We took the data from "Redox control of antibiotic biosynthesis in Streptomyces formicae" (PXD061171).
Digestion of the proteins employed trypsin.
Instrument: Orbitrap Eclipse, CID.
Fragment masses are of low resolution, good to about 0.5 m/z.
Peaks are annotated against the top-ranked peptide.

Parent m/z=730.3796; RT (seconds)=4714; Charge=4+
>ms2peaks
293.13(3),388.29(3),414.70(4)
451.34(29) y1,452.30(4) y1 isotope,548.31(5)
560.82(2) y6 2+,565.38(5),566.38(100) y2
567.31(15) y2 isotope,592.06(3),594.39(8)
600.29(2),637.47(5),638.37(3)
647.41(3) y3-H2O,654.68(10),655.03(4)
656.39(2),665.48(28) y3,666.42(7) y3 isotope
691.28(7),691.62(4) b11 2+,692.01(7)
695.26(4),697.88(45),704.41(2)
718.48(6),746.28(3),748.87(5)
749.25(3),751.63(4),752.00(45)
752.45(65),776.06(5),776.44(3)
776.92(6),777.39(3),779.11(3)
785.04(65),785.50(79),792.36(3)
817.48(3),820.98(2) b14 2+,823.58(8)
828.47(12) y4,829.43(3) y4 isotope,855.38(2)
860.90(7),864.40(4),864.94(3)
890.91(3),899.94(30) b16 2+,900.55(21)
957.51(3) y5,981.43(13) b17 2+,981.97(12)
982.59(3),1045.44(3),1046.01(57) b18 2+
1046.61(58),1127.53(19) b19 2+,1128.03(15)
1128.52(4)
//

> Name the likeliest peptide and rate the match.
[TMTpro]-QLSDALLHAGADSGSAYEYVDK[TMTpro] 99%

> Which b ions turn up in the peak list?
b11, b14, b16, b17, b18 and b19.